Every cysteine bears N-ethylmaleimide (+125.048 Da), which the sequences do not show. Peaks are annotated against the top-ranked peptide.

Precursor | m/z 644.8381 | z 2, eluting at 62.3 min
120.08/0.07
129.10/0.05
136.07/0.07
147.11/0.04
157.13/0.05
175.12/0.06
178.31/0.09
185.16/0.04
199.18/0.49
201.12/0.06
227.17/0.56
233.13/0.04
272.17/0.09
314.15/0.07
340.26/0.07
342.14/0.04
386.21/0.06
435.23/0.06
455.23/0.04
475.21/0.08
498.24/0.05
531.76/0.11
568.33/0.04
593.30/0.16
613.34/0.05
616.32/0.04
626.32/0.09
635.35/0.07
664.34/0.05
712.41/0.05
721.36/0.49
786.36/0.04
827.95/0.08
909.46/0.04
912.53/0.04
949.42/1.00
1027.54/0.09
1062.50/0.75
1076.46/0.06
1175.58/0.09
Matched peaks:
175.12: y1
272.17: y2
435.23: y3
593.30: y5
664.34: y6
721.36: y7
949.42: y8
475.21: y8^2
1062.50: y9
531.76: y9^2
1175.58: y10
227.17: b2
340.26: b3
199.18: a2
314.15: int. IC-CO
342.14: int. IC
136.07: imm(Y)
Best hit: ILICGASAYPR [0.99]
Calculated monoisotopic mass: 1287.6645 Da; Precursor mass error: -2.2 ppm; Matched intensity: 77%; Backbone bonds with an ion: 9 of 10; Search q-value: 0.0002

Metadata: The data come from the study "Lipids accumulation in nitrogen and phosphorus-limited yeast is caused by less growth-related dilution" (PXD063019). Organisms in this study: Yarrowia lipolytica and Rhodotorula toruloides. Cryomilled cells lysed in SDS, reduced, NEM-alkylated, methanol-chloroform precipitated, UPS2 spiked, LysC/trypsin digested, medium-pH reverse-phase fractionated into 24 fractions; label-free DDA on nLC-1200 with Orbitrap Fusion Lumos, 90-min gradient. The sample: strain: IFO0880; material: cells; method: label-free data-dependent acquisition, Orbitrap Fusion Lumos. Proteins were subjected to digestion with trypsin. Fragmentation technique: HCD.